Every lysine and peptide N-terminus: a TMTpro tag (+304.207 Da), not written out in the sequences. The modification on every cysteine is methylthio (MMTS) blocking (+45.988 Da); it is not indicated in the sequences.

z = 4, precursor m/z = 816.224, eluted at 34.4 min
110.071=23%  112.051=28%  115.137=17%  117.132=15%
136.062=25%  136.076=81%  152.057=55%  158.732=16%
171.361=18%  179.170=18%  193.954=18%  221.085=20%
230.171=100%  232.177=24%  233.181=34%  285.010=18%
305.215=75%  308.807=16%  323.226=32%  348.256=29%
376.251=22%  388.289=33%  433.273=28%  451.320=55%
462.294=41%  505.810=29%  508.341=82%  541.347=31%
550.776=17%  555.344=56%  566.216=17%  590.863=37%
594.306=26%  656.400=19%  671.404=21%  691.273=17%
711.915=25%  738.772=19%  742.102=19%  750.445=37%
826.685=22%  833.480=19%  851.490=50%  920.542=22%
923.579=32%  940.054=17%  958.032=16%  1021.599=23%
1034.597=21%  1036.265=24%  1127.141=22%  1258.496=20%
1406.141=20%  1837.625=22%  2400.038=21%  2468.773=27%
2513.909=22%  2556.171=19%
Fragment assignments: 451.320 y1+ +K | 508.341 y2+ +G | 750.445 y4+ +NQ | 851.490 y5+ +T | 1021.599 y7+ +GI | 920.542 y12++ | 923.579 b3+ +KAD | 462.294 b3++ | 505.810 b4++ +S | 555.344 b5++ +V | 590.863 b6++ +A | 711.915 b8++ +NQ | 833.480 y5-H2O+ | 305.215 intact tag
Proposed sequence: KADSVANQGTKVEGITNQGK
Probability: 99%
Molecular formula: C116[13C]28H245N31[15N]8O44
Monoisotopic mass: 3260.8835 Da
Taxon: Homo sapiens
Measured neutral mass: 3260.867 Da
Residues the ladder does not order: K1-D3, N7-Q8, G9-E13, G14-I15, N17-Q18

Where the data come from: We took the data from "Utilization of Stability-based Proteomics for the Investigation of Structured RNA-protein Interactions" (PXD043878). The biological source of the sample is Homo sapiens. Sample conditions: strain: LNCaP; material: nuclear lysate. The proteins underwent trypsin digestion. Note that the data were acquired on Orbitrap Exploris 480 with HCD fragmentation.